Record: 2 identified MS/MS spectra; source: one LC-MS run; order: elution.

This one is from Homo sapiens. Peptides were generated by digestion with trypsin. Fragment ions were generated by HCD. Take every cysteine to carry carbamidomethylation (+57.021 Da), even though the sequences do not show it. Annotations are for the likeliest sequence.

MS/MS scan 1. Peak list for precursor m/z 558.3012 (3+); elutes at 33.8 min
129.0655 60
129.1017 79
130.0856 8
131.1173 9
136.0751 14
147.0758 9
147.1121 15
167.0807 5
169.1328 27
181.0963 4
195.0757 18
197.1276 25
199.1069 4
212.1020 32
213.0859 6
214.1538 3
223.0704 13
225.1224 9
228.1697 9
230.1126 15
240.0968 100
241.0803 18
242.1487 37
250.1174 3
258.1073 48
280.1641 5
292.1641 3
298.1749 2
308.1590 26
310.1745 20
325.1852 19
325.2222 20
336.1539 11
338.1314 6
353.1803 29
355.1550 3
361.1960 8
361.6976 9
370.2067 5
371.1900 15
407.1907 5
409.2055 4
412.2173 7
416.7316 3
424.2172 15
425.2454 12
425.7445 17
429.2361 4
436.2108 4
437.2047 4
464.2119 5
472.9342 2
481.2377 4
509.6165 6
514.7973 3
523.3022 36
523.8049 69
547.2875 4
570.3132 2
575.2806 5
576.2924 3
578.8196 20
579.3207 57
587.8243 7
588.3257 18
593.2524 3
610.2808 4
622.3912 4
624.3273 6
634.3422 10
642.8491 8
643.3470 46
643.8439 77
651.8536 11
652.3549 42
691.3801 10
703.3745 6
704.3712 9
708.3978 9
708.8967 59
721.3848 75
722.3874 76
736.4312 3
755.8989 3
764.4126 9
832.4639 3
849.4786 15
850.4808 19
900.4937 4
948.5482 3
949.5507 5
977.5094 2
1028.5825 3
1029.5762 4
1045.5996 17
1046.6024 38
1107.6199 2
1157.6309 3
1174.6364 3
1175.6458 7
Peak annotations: y1 +K 147.1121; y2 +Y 310.1745; y3 +N 424.2172; y5 +TV 624.3273; y6 +P 721.3848; y6++ 361.1960; y7 +K 849.4786; y7++ 425.2454; y8 +V 948.5482; y9 +P 1045.5996; y9++ 523.3022; y10 +E 1174.6364; y10++ 587.8243; y11++ +Q 651.8536; y12++ +I 708.3978; b2 +EQ 258.1073; b3 +I 371.1900; y1-H2O 129.1017; y1-NH3 130.0856; y2-H2O 292.1641; y2-NH3++ 147.0758; y3-NH3 407.1907; y6-H2O 703.3745; y7-NH3++ 416.7316; y9-NH3 1028.5825; y10-H2O++ 578.8196; y11-H2O++ 642.8491; b2-H2O 240.0968; b2-NH3 241.0803; b3-H2O 353.1803; b4-H2O 481.2377; b5-H2O 610.2808; a2 230.1126; int PV-CO 169.1328; int PT-H2O 181.0963; int PV 197.1276; int PT 199.1069; int QI-CO 214.1538; int VK 228.1697; int QI 242.1487; int PTV-H2O 280.1641; int PTV 298.1749; int PVK 325.2222; int QIQ 370.2067; int PTVN 412.2173; int PTVNY 575.2806; int PVKPTV 622.3912; Imm-Y 136.0751
Peptide matches:
1) EQIQEPVKPTVNYK (secure)
Modifications: none
Cleavages seen: 11 of 13
Neutral mass: 1671.882 Da
Order taken from the database: E1-Q2, T10-V11

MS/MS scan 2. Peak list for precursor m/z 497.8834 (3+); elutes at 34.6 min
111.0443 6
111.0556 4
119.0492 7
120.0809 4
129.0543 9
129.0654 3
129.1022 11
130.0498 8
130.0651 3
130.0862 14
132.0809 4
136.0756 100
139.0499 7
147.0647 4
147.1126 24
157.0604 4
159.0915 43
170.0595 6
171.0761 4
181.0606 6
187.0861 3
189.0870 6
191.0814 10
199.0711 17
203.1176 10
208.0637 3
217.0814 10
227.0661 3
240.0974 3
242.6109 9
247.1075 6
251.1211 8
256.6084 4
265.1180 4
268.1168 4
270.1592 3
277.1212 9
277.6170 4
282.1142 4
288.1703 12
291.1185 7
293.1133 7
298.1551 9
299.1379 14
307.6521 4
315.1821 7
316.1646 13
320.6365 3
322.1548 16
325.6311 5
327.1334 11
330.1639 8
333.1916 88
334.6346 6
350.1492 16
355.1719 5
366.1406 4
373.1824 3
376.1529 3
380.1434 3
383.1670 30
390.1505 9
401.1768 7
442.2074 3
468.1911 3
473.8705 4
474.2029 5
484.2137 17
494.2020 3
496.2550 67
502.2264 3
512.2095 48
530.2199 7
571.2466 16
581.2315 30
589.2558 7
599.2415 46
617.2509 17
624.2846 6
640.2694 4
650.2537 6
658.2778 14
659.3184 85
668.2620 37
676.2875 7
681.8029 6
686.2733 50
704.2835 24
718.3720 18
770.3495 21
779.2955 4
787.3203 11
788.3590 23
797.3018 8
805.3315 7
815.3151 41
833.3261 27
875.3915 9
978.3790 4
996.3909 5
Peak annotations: y1 +K 147.1126; y2 +W 333.1916; y3 +Y 496.2550; y4 +Y 659.3184; y4++ 330.1639; y5 +E 788.3590; y6 +S 875.3915; y9++ +RES 624.2846; y10++ +D 681.8029; b3 +EDR 401.1768; b4 +E 530.2199; b5 +S 617.2509; b6 +S 704.2835; b7 +E 833.3261; b8 +Y 996.3909; y1-H2O 129.1022; y1-NH3 130.0862; y2-H2O 315.1821; y2-NH3 316.1646; y5-H2O 770.3495; b2-H2O 227.0661; b3-H2O 383.1670; b4-H2O 512.2095; b4-H2O++ 256.6084; b5-H2O 599.2415; b6-H2O 686.2733; b7-H2O 815.3151; b8-H2O 978.3790; a2 217.0814; a3 373.1824; a4 502.2264; a5 589.2558; a6 676.2875; a7 805.3315; int EY-CO 265.1180; int EY 293.1133; int YY-CO 299.1379; int YW-CO 322.1548; int YY 327.1334; int YW 350.1492; int SEY 380.1434; Imm-Y 136.0756; Imm-W 159.0915
Peptide matches:
1) EDRESSEYYWK (secure)
Modifications: none
Cleavages seen: 10 of 10
Neutral mass: 1490.628 Da
Order taken from the database: none